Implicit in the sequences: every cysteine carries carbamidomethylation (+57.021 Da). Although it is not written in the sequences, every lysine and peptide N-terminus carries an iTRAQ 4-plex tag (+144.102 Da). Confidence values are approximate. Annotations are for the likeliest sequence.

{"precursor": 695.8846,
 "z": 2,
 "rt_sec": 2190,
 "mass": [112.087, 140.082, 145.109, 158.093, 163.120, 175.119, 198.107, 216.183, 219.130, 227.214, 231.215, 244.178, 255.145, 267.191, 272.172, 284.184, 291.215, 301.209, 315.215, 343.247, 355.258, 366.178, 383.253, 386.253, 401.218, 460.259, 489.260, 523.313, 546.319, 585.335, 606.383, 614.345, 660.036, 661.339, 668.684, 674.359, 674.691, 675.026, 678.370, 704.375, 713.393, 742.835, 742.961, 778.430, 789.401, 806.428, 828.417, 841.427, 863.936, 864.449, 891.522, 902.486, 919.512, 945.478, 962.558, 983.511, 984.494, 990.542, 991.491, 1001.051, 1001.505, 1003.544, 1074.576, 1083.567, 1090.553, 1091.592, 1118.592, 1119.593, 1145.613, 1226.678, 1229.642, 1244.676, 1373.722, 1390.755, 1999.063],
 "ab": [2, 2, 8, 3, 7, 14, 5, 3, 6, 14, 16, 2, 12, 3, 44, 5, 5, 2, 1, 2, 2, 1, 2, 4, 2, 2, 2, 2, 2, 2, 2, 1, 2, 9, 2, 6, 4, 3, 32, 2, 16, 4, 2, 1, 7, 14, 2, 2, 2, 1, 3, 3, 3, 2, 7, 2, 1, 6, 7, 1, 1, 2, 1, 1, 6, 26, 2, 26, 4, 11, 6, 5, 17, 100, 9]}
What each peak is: 175.119 y1, 272.172 y2, 401.218 y3, 585.335 y5, 713.393 y6, 828.417 y7, 991.491 y8, 1090.553 y9, 301.209 b1, 678.370 b4, 806.428 b5, 919.512 b6, 460.259 b6++, 990.542 b7, 1119.593 b8, 158.093 y1-NH3, 255.145 y2-NH3, 383.253 b2-NH3, 546.319 b3-NH3, 661.339 b4-NH3, 789.401 b5-NH3, 902.486 b6-NH3, 778.430 a5, 891.522 a6, 962.558 a7, 1091.592 a8, 1390.755 p, 112.087 Imm-R-NH3, 145.109 cleaved tag
Matches:
1) RVYDQLAEPR	99%
Modifications: only the fixed ones
Molecular formula: C58[13C]3H99N18[15N]O18
Precursor mass error: +4.3 ppm
Source protein: NADH-quinone oxidoreductase subunit B (nuoB, Q5F616)
Residues: 85-94
Protein's organism: Neisseria gonorrhoeae
Order taken from the database: none

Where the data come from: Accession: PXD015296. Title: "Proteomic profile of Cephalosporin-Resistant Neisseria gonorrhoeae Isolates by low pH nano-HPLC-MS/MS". Sampled organism(s): Neisseria gonorrhoeae. Cleavage enzyme: trypsin. Data were collected on Q Exactive.